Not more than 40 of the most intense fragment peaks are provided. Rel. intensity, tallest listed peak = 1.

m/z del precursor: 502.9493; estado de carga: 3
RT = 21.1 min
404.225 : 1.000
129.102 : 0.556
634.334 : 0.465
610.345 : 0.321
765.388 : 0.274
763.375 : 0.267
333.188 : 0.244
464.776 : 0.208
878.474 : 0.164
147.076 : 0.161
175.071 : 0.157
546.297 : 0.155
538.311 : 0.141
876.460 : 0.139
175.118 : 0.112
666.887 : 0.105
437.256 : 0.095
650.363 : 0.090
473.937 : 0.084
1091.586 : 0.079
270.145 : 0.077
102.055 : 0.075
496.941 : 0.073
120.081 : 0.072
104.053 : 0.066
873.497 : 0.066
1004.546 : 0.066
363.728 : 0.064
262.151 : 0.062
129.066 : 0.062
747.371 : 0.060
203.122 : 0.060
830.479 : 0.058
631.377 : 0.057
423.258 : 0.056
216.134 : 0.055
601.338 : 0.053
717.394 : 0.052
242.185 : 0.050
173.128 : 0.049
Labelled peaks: 102.06 (Imm-E); 104.05 (Imm-M); 147.08 (a2); 175.07 (b2); 175.12 (y1); 216.13 (internal-KS); 242.19 (internal-LK); 262.15 (y2); 270.15 (b3-H2O); 333.19 (y3); 363.73 (b7-H2O++); 404.23 (y4); 437.26 (b8++); 473.94 (y13+++); 496.94 (precursor-H2O+++); 546.30 (y10++); 601.34 (y11-H2O++); 610.35 (y11++); 631.38 (b6); 634.33 (y6); 666.89 (y12++); 763.38 (y7); 873.50 (b8); 876.46 (y8); 1004.55 (b9); 1091.59 (y10)
Peptide candidates:
* SSLKSKLEMVAASR (99%)
Error: +1.7 ppm
Explained intensity: 69%
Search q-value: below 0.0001
Protein's organism: Akkermansia muciniphila

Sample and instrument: In terms of species, the sample is from Akkermansia muciniphila ATCC BAA-835. Conditions of this sample: strain: MucT (ATCC BAA-835); material: cells; medium: basal medium; treatment: vehicle control; time: 21 h. Digestion enzyme: trypsin. Note that the data were acquired on Orbitrap Exploris 480 with HCD fragmentation.